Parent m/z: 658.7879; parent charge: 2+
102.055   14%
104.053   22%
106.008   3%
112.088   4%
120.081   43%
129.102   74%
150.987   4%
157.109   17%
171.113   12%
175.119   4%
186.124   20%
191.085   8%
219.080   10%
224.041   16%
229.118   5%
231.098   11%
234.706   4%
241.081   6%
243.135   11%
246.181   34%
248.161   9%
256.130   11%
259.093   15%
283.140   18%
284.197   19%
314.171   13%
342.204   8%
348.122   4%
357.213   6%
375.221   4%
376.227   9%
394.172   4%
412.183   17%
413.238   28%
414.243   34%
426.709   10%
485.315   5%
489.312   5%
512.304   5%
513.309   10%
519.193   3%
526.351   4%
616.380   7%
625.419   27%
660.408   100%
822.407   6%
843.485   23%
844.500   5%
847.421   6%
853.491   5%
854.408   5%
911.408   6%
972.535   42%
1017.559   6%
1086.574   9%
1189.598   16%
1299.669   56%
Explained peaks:
248.161	y2+ +TK
854.408	y8+
911.408	y9+ +G
259.093	b2+ +EE
129.102	y1-H2O+
847.421	y9-CH4SO+
241.081	b2-H2O+
102.055	a1+
231.098	a2+
104.053	immonium M
120.081	immonium F
Ranking:
1. EEFGGM(+15.99)ESSVTK: 90%
Mods: oxidation on M6 | Elemental formula: C54H85N13O23S | Error: +0.8 ppm | Matched intensity: 24% | Protein: Ferredoxin--NADP reductase 1 (ycgT, O31475) | Residues: 188-199 | Taxon: Bacillus subtilis | Stretches of unproven order: G5-V10, T11-K12

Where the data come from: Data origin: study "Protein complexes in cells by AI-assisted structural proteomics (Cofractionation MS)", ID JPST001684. Source species: Bacillus subtilis subsp. subtilis str. 168. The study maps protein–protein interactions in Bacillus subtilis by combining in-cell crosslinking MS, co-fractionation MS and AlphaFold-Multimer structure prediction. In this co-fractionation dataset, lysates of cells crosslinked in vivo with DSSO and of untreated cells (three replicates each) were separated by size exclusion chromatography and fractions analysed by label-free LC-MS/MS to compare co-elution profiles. The digest was prepared with trypsin. The instrument was Q Exactive.